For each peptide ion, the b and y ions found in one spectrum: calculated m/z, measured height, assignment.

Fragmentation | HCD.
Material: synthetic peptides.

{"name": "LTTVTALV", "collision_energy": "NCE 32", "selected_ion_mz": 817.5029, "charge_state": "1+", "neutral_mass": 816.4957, "ions": [[215.139, 76, "b2"], [231.170, 79, "y2"], [316.187, 58, "b3"], [403.255, 12, "y4"], [415.255, 39, "b4"], [516.303, 45, "b5"], [587.340, 100, "b6"], [700.424, 33, "b7"]]}

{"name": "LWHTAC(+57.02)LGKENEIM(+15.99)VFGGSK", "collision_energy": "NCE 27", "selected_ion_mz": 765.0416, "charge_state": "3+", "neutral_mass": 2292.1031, "ions": [[147.113, 20, "y1"], [300.171, 30, "b2"], [348.188, 20, "y4"], [437.230, 80, "b3"], [495.256, 30, "y5"], [538.277, 20, "b4"], [594.325, 10, "y6"], [598.798, 20, "b10++"], [706.348, 40, "y13++"], [720.340, 40, "b12++"], [741.360, 40, "y7"], [842.905, 20, "y15++"], [854.444, 30, "y8"], [878.424, 50, "y16++"], [882.429, 20, "b7"], [899.934, 20, "b15++"], [928.948, 100, "y17++"], [939.451, 10, "b8"], [983.487, 10, "y9"], [997.477, 100, "y18++"], [1097.530, 20, "y10"], [1226.572, 20, "y11"]]}

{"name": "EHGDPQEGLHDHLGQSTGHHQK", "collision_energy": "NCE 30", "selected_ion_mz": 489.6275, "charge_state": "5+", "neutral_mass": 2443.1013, "ions": [[147.113, 11, "y1"], [206.619, 2, "y3++"], [267.109, 14, "b2"], [275.171, 3, "y2"], [354.183, 3, "y6++"], [412.230, 8, "y3"], [439.157, 41, "b4"], [461.728, 3, "y8++"], [490.239, 100, "y9++"], [494.571, 14, "y13+++"], [532.266, 8, "y14+++"], [546.781, 3, "y10++"], [551.273, 23, "y15+++"], [594.287, 15, "y16+++"], [606.311, 12, "y5"], [608.255, 3, "b11++"], [664.269, 9, "b6"], [672.824, 7, "y12++"], [707.358, 3, "y6"], [741.353, 4, "y13++"], [794.390, 13, "y7"], [979.470, 8, "y9"]]}

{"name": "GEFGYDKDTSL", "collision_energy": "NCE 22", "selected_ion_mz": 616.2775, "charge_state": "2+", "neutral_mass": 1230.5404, "ions": [[132.102, 20, "y1"], [187.071, 25, "b2"], [219.134, 32, "y2"], [320.182, 2, "y3"], [334.140, 15, "b3"], [391.161, 11, "b4"], [507.214, 7, "b9++"], [523.245, 100, "y9++"], [550.730, 20, "b10++"], [554.225, 9, "b5"], [563.304, 7, "y5"], [669.251, 3, "b6"], [678.330, 26, "y6"], [797.346, 2, "b7"], [841.394, 23, "y7"], [898.415, 50, "y8"], [912.373, 5, "b8"], [1013.421, 31, "b9"], [1045.484, 30, "y9"], [1100.453, 28, "b10"]]}

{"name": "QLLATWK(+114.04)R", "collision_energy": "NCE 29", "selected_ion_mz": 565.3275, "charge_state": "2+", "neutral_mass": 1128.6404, "ions": [[175.119, 14, "y1"], [242.150, 29, "b2"], [352.696, 4, "y4++"], [355.234, 14, "b3"], [417.257, 12, "y2"], [444.756, 5, "y6++"], [603.336, 37, "y3"], [704.384, 74, "y4"], [775.421, 90, "y5"], [888.505, 100, "y6"], [1001.589, 6, "y7"]]}

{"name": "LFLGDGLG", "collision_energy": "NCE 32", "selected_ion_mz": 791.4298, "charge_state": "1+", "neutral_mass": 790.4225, "ions": [[189.123, 5, "y2"], [246.145, 5, "y3"], [261.160, 100, "b2"], [361.172, 2, "y4"], [374.244, 12, "b3"], [418.193, 9, "y5"], [431.265, 10, "b4"], [531.277, 21, "y6"], [546.292, 7, "b5"], [603.314, 13, "b6"], [678.346, 2, "y7"], [716.398, 5, "b7"]]}

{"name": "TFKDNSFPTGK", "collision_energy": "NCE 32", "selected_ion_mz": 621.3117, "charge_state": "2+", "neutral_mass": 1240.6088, "ions": [[147.113, 12, "y1"], [204.134, 36, "y2"], [249.123, 15, "b2"], [305.182, 18, "y3"], [377.218, 2, "b3"], [402.235, 100, "y4"], [492.245, 10, "b4"], [497.254, 87, "y9++"], [549.303, 14, "y5"], [570.788, 24, "y10++"], [606.288, 4, "b5"], [636.335, 12, "y6"], [693.320, 4, "b6"], [750.378, 20, "y7"], [840.389, 11, "b7"], [865.405, 65, "y8"], [937.441, 1, "b8"], [993.500, 51, "y9"], [1038.489, 2, "b9"], [1140.568, 1, "y10"]]}

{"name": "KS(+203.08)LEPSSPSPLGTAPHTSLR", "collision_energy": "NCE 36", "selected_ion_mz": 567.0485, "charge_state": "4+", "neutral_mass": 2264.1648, "ions": [[175.119, 21, "y1"], [307.174, 7, "y5++"], [355.701, 28, "y6++"], [383.884, 6, "y11+++"], [470.254, 17, "y9++"], [476.283, 17, "y4"], [526.796, 6, "y10++"], [575.322, 25, "y11++"], [613.342, 25, "y5"], [618.838, 5, "y12++"], [710.394, 100, "y6"], [710.881, 5, "y14++"], [781.432, 23, "y7"], [802.923, 22, "y16++"], [882.479, 14, "y8"], [895.452, 19, "b16++"], [939.501, 60, "y9"], [1052.585, 17, "y10"], [1149.637, 19, "y11"], [1333.722, 6, "y13"]]}

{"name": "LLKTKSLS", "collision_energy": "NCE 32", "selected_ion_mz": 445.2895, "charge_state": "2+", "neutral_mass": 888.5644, "ions": [[106.050, 10, "y1"], [219.134, 6, "y2"], [227.175, 16, "b2"], [332.205, 23, "y6++"], [336.226, 4, "b6++"], [355.270, 3, "b3"], [388.747, 16, "y7++"], [392.768, 7, "b7++"], [434.261, 18, "y4"], [456.318, 4, "b4"], [535.309, 46, "y5"], [663.404, 100, "y6"], [671.445, 25, "b6"], [776.488, 21, "y7"]]}

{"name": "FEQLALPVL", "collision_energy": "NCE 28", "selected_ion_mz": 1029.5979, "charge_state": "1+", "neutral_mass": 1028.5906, "ions": [[231.170, 2, "y2"], [277.118, 20, "b2"], [328.223, 38, "y3"], [405.177, 49, "b3"], [441.307, 28, "y4"], [518.261, 28, "b4"], [589.298, 100, "b5"], [702.382, 52, "b6"], [799.435, 3, "b7"], [898.503, 3, "b8"]]}

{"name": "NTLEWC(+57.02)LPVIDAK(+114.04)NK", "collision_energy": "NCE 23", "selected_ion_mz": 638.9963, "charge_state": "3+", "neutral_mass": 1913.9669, "ions": [[147.113, 10, "y1"], [216.098, 35, "b2"], [261.156, 35, "y2"], [329.182, 27, "b3"], [401.725, 23, "y6++"], [458.225, 28, "b4"], [499.785, 100, "y8++"], [556.327, 23, "y9++"], [574.331, 30, "y4"], [636.342, 27, "y10++"], [689.358, 88, "y5"], [729.382, 79, "y11++"], [793.903, 75, "y12++"], [802.442, 91, "y6"], [804.334, 24, "b6"], [850.445, 78, "y13++"], [900.969, 17, "y14++"], [901.510, 26, "y7"], [917.419, 42, "b7"], [998.563, 94, "y8"], [1014.471, 11, "b8"], [1113.540, 26, "b9"]]}

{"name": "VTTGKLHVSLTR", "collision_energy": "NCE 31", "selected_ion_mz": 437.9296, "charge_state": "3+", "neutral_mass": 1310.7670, "ions": [[175.119, 11, "y1"], [201.123, 24, "b2"], [276.167, 5, "y2"], [288.179, 3, "y5++"], [302.171, 2, "b3"], [356.709, 19, "y6++"], [369.219, 3, "b7++"], [389.251, 10, "y3"], [413.251, 11, "y7++"], [476.283, 71, "y4"], [477.298, 29, "y8++"], [505.809, 51, "y9++"], [556.333, 100, "y10++"], [575.351, 58, "y5"], [606.857, 83, "y11++"], [712.410, 74, "y6"], [737.430, 6, "b7"], [825.494, 39, "y7"], [836.499, 1, "b8"], [953.589, 2, "y8"], [1010.611, 6, "y9"]]}

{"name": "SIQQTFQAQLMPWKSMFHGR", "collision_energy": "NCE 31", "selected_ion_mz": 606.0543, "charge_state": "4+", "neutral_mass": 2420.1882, "ions": [[175.119, 7, "y1"], [201.123, 25, "b2"], [232.140, 3, "y2"], [329.182, 10, "b3"], [369.199, 7, "y3"], [382.527, 8, "y9+++"], [431.721, 2, "y7++"], [457.241, 3, "b4"], [516.268, 10, "y4"], [524.761, 10, "y8++"], [558.288, 10, "b5"], [573.287, 100, "y9++"], [638.808, 34, "y10++"], [647.308, 8, "y5"], [695.350, 20, "y11++"], [705.357, 6, "b6"], [734.340, 30, "y6"], [759.379, 15, "y12++"], [794.897, 33, "y13++"], [833.415, 2, "b7"], [858.927, 16, "y14++"], [862.435, 19, "y7"], [932.461, 9, "y15++"], [982.985, 9, "y16++"], [1048.515, 8, "y8"], [1145.567, 32, "y9"], [1276.608, 3, "y10"]]}

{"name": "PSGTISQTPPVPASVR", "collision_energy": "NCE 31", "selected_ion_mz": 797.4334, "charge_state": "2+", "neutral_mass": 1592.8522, "ions": [[175.119, 3, "y1"], [185.092, 3, "b2"], [242.114, 5, "b3"], [343.161, 17, "b4"], [361.219, 2, "y3"], [411.745, 4, "y8++"], [456.245, 8, "b5"], [529.309, 25, "y5"], [543.277, 4, "b6"], [671.336, 4, "b7"], [725.430, 7, "y7"], [772.384, 8, "b8"], [822.483, 100, "y8"], [923.531, 28, "y9"], [1051.589, 11, "y10"], [1065.557, 3, "b11"], [1138.621, 33, "y11"], [1251.706, 7, "y12"], [1352.753, 1, "y13"], [1409.775, 2, "y14"], [1496.807, 1, "y15"]]}